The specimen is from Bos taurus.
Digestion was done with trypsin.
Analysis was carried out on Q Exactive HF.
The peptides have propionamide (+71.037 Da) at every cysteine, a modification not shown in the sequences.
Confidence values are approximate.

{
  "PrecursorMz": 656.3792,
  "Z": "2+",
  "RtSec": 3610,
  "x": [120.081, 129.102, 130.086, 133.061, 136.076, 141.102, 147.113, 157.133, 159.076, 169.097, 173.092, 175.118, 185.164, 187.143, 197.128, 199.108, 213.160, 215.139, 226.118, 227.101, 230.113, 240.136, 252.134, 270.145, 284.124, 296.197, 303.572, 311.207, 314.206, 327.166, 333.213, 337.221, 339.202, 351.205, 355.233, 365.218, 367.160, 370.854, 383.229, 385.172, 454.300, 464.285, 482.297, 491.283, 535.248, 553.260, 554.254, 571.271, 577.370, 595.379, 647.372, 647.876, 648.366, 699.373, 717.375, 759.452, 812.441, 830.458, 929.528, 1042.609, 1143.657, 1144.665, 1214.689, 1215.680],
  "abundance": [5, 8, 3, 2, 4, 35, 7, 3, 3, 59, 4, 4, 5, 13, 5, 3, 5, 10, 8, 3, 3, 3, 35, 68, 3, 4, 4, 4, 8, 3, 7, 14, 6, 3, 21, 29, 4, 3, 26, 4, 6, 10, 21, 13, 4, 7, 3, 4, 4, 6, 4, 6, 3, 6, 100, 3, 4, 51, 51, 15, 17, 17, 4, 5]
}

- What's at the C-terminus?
  K, that is, lysine.

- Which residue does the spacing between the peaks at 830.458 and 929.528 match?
  The interval measures 99.070 and matches valine (V), residue mass 99.068.

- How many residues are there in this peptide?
  The peptide is 13 residues long.

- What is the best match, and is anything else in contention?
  {"PATIVLPEGTSVK": "99%"}

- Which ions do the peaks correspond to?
  147.113 is y1; 333.213 is y3; 491.283 is y5; 717.375 is y7; 830.458 is y8; 929.528 is y9; 1042.609 is y10; 1143.657 is y11; 1214.689 is y12; 169.097 is b2; 270.145 is b3; 383.229 is b4; 482.297 is b5; 595.379 is b6; 129.102 is y1-H2O; 130.086 is y1-NH3; 699.373 is y7-H2O; 812.441 is y8-H2O; 252.134 is b3-H2O; 365.218 is b4-H2O; 464.285 is b5-H2O; 577.370 is b6-H2O; 141.102 is a2; 355.233 is a4; 454.300 is a5; 647.372 is prec-H2O^2+; 159.076 is int GT; 173.092 is int AT; 185.164 is int IV-CO; 187.143 is int TI-CO; 197.128 is int TI-H2O; 199.108 is int PE-CO; 213.160 is int IV; 215.139 is int TI; 227.101 is int PE; 284.124 is int PEG; 296.197 is int TIV-H2O; 314.206 is int TIV; 385.172 is int PEGT; 571.271 is int PEGTSV; 1144.665 is y11 iso1

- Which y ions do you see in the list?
  y1, y3, y5, y7, y8, y9, y10, y11 and y12.

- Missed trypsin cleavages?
  No missed cleavages.

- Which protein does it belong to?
  L-serine deaminase (SDSL, A5PKH5), residues 89 to 101.

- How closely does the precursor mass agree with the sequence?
  Using the theoretical m/z of 656.3796, one obtains an error of -0.5 ppm.